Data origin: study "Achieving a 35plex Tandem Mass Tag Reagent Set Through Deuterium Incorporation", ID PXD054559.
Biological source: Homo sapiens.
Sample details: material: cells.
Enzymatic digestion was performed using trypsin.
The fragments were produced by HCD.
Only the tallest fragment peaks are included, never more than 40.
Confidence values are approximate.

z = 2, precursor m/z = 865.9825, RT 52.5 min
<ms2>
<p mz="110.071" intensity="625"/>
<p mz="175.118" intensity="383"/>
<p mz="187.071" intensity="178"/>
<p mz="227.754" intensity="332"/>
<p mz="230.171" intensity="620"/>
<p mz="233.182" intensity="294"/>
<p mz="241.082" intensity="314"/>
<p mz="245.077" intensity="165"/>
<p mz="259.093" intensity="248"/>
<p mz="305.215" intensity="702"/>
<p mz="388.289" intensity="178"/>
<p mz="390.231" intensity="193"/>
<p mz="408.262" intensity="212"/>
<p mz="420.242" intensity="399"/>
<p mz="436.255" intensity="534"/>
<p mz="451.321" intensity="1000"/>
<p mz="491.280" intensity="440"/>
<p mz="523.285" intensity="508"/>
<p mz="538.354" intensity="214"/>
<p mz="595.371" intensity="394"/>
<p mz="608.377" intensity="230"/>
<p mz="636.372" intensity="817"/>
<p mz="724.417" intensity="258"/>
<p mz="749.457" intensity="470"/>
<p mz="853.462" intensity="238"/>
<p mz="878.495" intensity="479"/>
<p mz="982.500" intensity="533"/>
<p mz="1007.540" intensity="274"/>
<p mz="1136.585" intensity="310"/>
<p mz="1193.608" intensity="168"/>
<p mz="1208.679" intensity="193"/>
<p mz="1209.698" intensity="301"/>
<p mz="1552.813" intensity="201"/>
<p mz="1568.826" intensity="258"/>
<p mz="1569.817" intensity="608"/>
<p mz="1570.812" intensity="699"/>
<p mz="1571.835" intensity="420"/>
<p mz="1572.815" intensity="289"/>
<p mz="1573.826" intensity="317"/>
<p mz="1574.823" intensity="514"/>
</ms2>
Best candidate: (tmtpro)-MSLIEEEGSK(tmtpro) (fairly confident, 90%)
PTMs: a TMTpro tag on the N-terminus and a TMTpro tag on K10 | Formula: C62[13C]14H129N13[15N]4O25S | Calculated monoisotopic mass: 1729.9417 Da | Precursor mass error: +5.0 ppm | Share of listed intensity explained: 53% | Bond coverage: 9 of 9 | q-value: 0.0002 | Source protein: Glycogen phosphorylase, liver form (PYGL, P06737) | Residues: 429-438 | Taxon: Homo sapiens | Order not fixed by the main ion series: none
Fragment ions:
  451.321 y(1)+
  538.354 y(2)+
  595.371 y(3)+
  724.417 y(4)+
  853.462 y(5)+
  982.500 y(6)+
  1208.679 y(8)+
  436.255 b(1)+
  523.285 b(2)+
  636.372 b(3)+
  749.457 b(4)+
  878.495 b(5)+
  1007.540 b(6)+
  1136.585 b(7)+
  1193.608 b(8)+
  408.262 a(1)+
  608.377 a(3)+
  187.071 int EG
  241.082 int EE-H2O
  259.093 int EE
  305.215 whole tag